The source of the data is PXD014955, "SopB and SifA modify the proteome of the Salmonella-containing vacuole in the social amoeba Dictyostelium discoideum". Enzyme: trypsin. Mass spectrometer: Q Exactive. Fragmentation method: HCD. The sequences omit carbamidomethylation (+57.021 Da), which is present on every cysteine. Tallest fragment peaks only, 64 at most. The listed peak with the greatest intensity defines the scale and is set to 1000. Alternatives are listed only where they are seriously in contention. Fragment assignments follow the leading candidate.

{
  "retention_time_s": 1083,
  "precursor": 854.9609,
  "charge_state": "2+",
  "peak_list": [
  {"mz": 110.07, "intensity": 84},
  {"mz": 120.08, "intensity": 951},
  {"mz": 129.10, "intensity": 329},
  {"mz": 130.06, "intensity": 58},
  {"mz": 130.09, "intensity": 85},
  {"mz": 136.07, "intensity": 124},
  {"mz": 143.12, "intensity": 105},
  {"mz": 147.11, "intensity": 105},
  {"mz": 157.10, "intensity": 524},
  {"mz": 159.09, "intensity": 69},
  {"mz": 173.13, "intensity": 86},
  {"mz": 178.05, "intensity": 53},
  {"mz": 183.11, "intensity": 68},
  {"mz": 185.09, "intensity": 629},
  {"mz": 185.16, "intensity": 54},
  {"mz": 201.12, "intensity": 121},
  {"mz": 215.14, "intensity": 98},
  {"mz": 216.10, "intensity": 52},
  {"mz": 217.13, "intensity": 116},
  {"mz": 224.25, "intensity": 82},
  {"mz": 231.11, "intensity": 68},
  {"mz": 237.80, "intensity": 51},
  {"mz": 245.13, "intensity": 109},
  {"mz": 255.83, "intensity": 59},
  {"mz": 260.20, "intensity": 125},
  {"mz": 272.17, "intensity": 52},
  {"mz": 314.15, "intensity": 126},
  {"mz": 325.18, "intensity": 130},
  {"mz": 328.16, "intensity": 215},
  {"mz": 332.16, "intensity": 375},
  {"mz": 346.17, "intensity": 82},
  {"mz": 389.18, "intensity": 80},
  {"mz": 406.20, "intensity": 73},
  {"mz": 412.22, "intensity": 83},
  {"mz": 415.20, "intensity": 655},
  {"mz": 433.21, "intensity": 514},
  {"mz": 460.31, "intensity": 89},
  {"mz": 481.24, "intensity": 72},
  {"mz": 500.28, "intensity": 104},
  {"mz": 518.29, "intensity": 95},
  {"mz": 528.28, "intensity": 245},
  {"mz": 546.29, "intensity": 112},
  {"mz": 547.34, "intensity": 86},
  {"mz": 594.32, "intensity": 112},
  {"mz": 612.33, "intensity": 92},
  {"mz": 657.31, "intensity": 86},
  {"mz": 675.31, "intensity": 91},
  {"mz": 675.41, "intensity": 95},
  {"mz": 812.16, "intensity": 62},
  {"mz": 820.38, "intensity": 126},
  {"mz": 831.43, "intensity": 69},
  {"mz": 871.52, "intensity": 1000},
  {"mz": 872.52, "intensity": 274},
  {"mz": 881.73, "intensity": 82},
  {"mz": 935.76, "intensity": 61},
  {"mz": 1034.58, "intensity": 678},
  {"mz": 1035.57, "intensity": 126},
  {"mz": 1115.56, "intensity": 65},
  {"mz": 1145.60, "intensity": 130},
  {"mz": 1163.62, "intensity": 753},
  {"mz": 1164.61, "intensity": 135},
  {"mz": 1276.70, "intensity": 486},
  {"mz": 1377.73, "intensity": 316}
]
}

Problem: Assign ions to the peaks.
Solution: y1 at 147.11, y2 at 260.20, y4 at 460.31, y5 at 547.34, y6 at 675.41, y8 at 871.52, y9 at 1034.58, y10 at 1163.62, y11 at 1276.70, y12 at 1377.73, b2 at 185.09, b3 at 332.16, b4 at 433.21, b5 at 546.29, y1-H2O at 129.10, y1-NH3 at 130.09, y10-H2O at 1145.60, b3-H2O at 314.15, b4-H2O at 415.20, b5-H2O at 528.28, b6-H2O at 657.31, b7-H2O at 820.38, a2 at 157.10, a5 at 518.29, internal SI-CO at 173.13, internal SI-H2O at 183.11, internal SI at 201.12, internal TI at 215.14, internal QS at 216.10, internal PF-CO at 217.13, internal PF at 245.13, internal PVQ at 325.18, internal PFT-H2O at 328.16, internal PFT at 346.17, internal IEY at 406.20, internal PVQS at 412.22, internal PVQSSI at 612.33, immonium F at 120.08, immonium Y at 136.07

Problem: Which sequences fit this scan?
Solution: SPFTIEYPVQSSIIK [secure]

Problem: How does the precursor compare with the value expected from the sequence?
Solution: The error is -0.6 ppm, given a calculated m/z of 854.9614.

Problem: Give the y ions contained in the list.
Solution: y1, y2, y4, y5, y6, y8, y9, y10, y11 and y12.

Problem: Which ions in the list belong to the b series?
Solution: b2, b3, b4 and b5.

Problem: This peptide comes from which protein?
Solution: PH domain-containing protein (DDB_G0272765, Q86L43, Dictyostelium discoideum), residues 406 to 420.